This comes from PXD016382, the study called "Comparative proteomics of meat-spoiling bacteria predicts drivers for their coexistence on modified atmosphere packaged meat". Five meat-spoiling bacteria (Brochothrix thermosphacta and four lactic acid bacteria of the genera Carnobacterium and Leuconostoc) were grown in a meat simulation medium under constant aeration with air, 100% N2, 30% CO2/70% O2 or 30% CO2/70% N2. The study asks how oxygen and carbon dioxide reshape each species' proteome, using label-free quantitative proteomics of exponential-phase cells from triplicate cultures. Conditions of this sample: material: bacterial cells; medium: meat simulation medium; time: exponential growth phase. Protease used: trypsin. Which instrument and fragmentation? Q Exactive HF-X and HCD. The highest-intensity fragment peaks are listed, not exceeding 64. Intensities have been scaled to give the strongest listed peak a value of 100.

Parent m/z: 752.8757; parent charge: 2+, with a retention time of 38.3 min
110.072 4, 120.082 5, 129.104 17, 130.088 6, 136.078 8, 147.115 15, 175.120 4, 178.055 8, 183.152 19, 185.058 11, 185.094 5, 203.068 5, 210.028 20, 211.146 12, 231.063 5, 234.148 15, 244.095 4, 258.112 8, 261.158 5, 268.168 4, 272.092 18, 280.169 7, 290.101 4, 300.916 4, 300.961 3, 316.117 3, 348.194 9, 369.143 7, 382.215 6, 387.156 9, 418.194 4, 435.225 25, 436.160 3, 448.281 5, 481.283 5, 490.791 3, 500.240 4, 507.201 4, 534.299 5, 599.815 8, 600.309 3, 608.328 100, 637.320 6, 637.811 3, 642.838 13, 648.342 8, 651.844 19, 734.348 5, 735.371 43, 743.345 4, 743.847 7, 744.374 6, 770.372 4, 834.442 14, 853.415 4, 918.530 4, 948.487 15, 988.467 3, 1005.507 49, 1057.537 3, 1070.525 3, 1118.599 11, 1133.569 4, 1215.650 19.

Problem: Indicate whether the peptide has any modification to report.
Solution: No modification to report.

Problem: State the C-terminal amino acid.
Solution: Lysine, written K.

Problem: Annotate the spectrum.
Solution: y1 +K 147.115; y2 +N 261.158; y3 +S 348.194; y4 +S 435.225; y5 +V 534.299; y6 +N 648.342; y7 +S 735.371; y8 +V 834.442; y9 +N 948.487; y10 +G 1005.507; y11 +L 1118.599; y12 +P 1215.650; y12(2+) 608.328; y13(2+) +S 651.844; b2 +DS 203.068; b3 +S 290.101; b4 +P 387.156; b5 +L 500.240; b8 +GNV 770.372; b11 +SNV 1070.525; y1-H2O 129.104; y1-NH3 130.088; y4-NH3 418.194; y12-NH3(2+) 599.815; y13-H2O(2+) 642.838; b2-H2O 185.058; b3-H2O 272.092; b4-H2O 369.143; int PL-CO 183.152; int SP 185.094; int PL 211.146; int PLG 268.168; int PLGN 382.215; int PLGNV 481.283

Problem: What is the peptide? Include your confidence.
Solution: DSSPLGNVSNVSSNK - almost certain

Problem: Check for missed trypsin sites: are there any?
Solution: No site was missed.

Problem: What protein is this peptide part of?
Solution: DUF2892 domain-containing protein (C122C_0205, A0A9Q3XSP9, Leuconostoc gasicomitatum), residues 54 to 68.